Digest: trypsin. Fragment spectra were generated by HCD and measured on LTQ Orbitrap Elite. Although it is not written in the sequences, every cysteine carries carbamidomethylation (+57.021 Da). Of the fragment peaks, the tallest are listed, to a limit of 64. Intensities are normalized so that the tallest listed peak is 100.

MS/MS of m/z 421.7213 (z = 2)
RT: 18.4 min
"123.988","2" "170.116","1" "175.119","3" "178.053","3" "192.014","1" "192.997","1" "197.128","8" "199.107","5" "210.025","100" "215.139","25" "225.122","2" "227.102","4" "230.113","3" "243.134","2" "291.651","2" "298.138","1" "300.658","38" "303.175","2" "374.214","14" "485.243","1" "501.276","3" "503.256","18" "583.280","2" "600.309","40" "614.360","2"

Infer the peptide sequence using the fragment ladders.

With m/z 421.7213 and charge 2+, the precursor has a neutral mass of 841.428 Da.

y series, read from the C-terminus, starting from water plus a proton (19.018):
y1 175.119: +156.101 = R
y2 303.175: +128.056 = Q
y3 374.214: +71.039 = A
y4 503.256: +129.042 = E
y5 600.309: +97.053 = P
From: last y ion; to: whole peptide (MH+); difference: 242.13 = perhaps E + L/I, or K + N (order unknown)

These singly charged ions give only part of the sequence: <242.13>PEAQR.

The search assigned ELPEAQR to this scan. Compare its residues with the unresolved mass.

The gap of 242.13 is EL, calculated 242.127.
Peptide mass: 841.429 Da (calculated).

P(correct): 99%
Assigned peaks: 600.309: y5, 300.658: y5++, 215.139: a2, 503.256: y4, 374.214: y3, 199.107: int PE-CO, 227.102: int PE, 175.119: y1, 583.280: y5-NH3, 243.134: b2, 291.651: y5-H2O++, 225.122: b2-H2O, 303.175: y2, 485.243: y4-H2O, 298.138: int PEA